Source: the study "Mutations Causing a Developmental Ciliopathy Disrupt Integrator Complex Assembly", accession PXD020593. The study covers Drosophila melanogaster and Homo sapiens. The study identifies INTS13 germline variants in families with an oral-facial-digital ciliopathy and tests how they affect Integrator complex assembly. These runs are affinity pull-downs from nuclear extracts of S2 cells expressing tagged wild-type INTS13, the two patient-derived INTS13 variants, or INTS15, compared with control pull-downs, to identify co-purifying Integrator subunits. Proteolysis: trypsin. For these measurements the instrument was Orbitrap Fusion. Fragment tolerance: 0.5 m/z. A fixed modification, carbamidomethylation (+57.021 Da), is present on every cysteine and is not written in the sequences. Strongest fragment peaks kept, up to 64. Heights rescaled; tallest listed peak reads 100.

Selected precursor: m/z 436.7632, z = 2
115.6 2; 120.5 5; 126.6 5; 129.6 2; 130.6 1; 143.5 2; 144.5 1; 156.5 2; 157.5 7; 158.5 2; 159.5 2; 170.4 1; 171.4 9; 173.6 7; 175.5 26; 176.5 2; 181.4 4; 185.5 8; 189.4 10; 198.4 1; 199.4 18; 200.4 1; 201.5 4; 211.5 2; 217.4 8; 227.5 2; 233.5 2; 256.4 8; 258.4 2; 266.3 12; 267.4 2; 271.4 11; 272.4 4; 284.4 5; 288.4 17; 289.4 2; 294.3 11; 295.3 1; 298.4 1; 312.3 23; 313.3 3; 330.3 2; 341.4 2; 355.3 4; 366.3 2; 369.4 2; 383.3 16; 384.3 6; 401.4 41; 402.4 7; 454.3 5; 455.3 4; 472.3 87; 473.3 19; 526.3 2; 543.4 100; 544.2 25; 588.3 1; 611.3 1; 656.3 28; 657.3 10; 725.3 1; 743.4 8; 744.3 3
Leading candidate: ESLAALIR 99%
Mods: none; Elemental formula: C38H69N11O12; Mass error: -1.0 ppm; Bond coverage: 6 of 7; Source protein: Integrator complex subunit 4 (IntS4, Q9W3E1); Taxon: Drosophila melanogaster; Neutral mass: 871.512 Da
Annotation:
115.6 2 (?); 120.5 5 (?); 126.6 5 (?); 129.6 2 (?); 130.6 1 (?); 143.5 2 (?); 144.5 1 (?); 156.5 2 (?); 157.5 7 (?); 158.5 2 (?); 159.5 2 (?); 170.4 1 (?); 171.4 9 (?); 173.6 7 (?); 175.5 26 (y1); 176.5 2 (?); 181.4 4 (?); 185.5 8 (?); 189.4 10 (?); 198.4 1 (?); 199.4 18 (?); 200.4 1 (?); 201.5 4 (?); 211.5 2 (?); 217.4 8 (?); 227.5 2 (?); 233.5 2 (?); 256.4 8 (?); 258.4 2 (?); 266.3 12 (?); 267.4 2 (?); 271.4 11 (y2-NH3); 272.4 4 (?); 284.4 5 (?); 288.4 17 (y2); 289.4 2 (?); 294.3 11 (?); 295.3 1 (?); 298.4 1 (?); 312.3 23 (b3-H2O); 313.3 3 (?); 330.3 2 (?); 341.4 2 (?); 355.3 4 (?); 366.3 2 (?); 369.4 2 (?); 383.3 16 (b4-H2O or y3-H2O); 384.3 6 (?); 401.4 41 (y3); 402.4 7 (y3 isotope); 454.3 5 (?); 455.3 4 (?); 472.3 87 (y4 or b5); 473.3 19 (?); 526.3 2 (y5-NH3); 543.4 100 (y5); 544.2 25 (y5 isotope); 588.3 1 (?); 611.3 1 (?); 656.3 28 (y6); 657.3 10 (y6 isotope); 725.3 1 (?); 743.4 8 (y7); 744.3 3 (y7 isotope)